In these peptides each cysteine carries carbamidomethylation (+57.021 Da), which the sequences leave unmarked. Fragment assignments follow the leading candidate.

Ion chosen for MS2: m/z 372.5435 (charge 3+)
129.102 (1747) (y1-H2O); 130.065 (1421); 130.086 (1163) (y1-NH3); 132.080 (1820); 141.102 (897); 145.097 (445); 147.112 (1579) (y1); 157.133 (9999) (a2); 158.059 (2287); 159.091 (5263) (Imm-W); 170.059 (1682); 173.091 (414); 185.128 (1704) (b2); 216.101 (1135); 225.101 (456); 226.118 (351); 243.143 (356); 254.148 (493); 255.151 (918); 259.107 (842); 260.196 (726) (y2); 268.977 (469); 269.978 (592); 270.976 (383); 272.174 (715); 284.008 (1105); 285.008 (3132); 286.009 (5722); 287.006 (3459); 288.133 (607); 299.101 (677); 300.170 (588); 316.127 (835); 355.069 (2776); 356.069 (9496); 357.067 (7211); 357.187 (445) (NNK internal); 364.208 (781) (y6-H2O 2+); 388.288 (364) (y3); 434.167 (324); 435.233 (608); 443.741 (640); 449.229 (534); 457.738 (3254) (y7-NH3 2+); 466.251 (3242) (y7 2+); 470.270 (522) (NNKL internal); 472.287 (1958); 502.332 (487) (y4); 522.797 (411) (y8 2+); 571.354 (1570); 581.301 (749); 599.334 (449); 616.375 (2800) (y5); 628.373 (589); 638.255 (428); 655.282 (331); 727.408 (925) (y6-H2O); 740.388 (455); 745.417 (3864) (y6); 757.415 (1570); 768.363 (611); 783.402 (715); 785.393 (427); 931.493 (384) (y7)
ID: ALWENNKLK
Estimated confidence: confident, 99%
Also possible: none close
Modifications: none; Calculated mass: 1114.6135 Da; Precursor error: -4.3 ppm; Bond coverage: 8 of 8; Source protein: Protein chibby homolog 2 (CBY2, Q8NA61); Protein positions: 399-407; Organism: Homo sapiens; Order not fixed by the main ion series: none

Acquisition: This sample is of Homo sapiens origin. The proteins were cleaved with trypsin. Dissociation method: HCD.